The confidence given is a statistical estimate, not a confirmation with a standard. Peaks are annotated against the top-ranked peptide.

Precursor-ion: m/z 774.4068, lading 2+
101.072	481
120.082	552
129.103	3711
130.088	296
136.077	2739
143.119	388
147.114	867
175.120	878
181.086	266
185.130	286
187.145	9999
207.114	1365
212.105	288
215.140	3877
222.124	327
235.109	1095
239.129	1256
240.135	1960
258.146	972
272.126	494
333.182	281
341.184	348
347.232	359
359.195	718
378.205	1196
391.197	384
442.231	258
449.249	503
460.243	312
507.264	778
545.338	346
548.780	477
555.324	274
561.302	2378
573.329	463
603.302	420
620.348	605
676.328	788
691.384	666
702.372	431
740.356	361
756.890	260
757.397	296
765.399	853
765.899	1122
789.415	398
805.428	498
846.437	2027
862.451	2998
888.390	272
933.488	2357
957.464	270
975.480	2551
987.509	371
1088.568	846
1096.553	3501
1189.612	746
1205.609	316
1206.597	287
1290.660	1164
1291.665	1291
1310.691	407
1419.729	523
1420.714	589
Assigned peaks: 975.480 [y9+]; 561.302 [y5+]; 846.437 [y8+]; 240.135 [b2-H2O+]; 1291.665 [y12+ M+1]; 1290.660 [y12+]; 765.899 [p-H2O++ M+1]; 258.146 [b2+]; 175.120 [y1+]; 765.399 [p-H2O++]; 1088.568 [y10+]; 676.328 [y6+]; 1189.612 [y11+]; 359.195 [b3+]; 573.329 [b5+]; 702.372 [b6+]; 789.415 [y7+]; 391.197 [y3+]; 987.509 [b9+]; 341.184 [b3-H2O+]; 460.243 [b4+]; 957.464 [y9-H2O+]; 442.231 [b4-H2O+]
Proposed sequence: KETTIQ(+0.98)GLDGLSER
Assignment confidence: 0.99
Modifications: deamidation on Q6
Calculated mass: 1546.7839 Da
Precursor mass error: +9.8 ppm
Intensity explained: 31%
Cleavages seen: 10 of 13
Protein match: Fructose-bisphosphate aldolase B (ALDOB, P05062)
Position in protein: 121-134
Precursor neutral mass: 1546.799 Da
Order not shown by the fragments: K1-E2, G10-L11, S12-E13

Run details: The origin of the sample is Homo sapiens. The sample: method: Q Exactive, LC-MS/MS. Fragmentation: HCD.